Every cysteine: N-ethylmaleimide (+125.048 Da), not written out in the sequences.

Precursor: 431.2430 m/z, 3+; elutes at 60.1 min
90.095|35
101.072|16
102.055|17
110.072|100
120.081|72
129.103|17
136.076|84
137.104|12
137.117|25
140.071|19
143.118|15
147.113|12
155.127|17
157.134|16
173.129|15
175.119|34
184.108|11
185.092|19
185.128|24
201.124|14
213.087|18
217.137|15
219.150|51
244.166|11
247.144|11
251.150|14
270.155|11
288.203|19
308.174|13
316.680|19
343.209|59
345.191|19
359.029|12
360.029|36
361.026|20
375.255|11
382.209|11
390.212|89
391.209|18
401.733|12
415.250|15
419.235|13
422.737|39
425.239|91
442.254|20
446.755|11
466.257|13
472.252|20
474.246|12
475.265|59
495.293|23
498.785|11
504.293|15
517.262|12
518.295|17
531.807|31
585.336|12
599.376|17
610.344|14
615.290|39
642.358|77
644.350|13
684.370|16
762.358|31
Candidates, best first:
- QTLGIHGLQ[Deamidated]PAR, high, 99%
Chemical formula: C56H94N18O17
Calculated mass: 1290.7044 Da
Precursor error: +2.1 ppm
Cleavages seen: 8 of 11
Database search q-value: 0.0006
Measured neutral mass: 1290.707 Da
Order not fixed by the main ion series: Q1-T2, L3-G4, P10-A11
Assignments: 110.072 (immonium H) | 425.239 (parent-18^3) | 390.212 (y7^2) | 642.358 (y6) | 343.209 (y3) | 175.119 (y1) | 531.807 (y10^2) | 495.293 (b5-18) | 472.252 (y4) | 345.191 (b7-18^2) | 316.680 (b6-18^2) | 213.087 (b2-17) | 101.072 (a1) | 251.150 (int IH) | 466.257 (b9-18^2) | 308.174 (int GIH) | 401.733 (b8-18^2) | 585.336 (y5) | 382.209 (b4-18) | 446.755 (y8^2)

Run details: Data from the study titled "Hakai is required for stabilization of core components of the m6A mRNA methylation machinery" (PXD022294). The sample is from Drosophila melanogaster. Sample conditions: strain: S2R+; material: cells; silac mix: Hakai knockdown (heavy) vs lacZ control knockdown (light), forward. Proteolysis: trypsin. Measured on Q Exactive Plus (HCD).